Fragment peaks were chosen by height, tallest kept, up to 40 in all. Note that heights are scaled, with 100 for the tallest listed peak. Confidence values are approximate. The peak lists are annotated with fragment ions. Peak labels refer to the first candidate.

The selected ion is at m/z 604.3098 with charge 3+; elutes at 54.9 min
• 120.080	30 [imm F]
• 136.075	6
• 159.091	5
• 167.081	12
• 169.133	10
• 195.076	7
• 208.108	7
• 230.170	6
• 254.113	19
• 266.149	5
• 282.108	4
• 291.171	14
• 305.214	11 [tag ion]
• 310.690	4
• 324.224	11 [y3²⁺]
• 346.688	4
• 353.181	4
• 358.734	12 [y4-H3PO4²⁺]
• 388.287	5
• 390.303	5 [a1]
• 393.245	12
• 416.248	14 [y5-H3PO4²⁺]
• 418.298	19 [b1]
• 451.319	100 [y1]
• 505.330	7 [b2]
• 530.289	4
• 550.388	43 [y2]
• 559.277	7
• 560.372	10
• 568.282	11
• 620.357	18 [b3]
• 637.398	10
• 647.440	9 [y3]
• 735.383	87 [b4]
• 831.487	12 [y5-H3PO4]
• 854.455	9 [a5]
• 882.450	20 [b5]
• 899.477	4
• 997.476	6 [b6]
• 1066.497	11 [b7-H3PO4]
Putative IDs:
1. (+304.21)-LSDDFDS(+79.97)PVK(+304.21) [0.99]
Modified residues: a TMTpro tag on the N-terminus, phosphorylation on S7 and a TMTpro tag on K10
Elemental formula: C65[13C]14H126N13[15N]4O28P
Intensity explained: 71%
Backbone bonds with an ion: 9 of 9
Protein match: Remodeling and spacing factor 1 (RSF1, Q96T23)
Protein positions: 391-400
Observed mass: 1809.908 Da

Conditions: Source organism: Homo sapiens. Conditions of this sample: strain: RPE1; material: cells; tmt mix: wild type and Cdh1 mutant, barasertib and untreated. The proteins had been digested by trypsin. Fragmentation was carried out by HCD, with Orbitrap Eclipse as the instrument.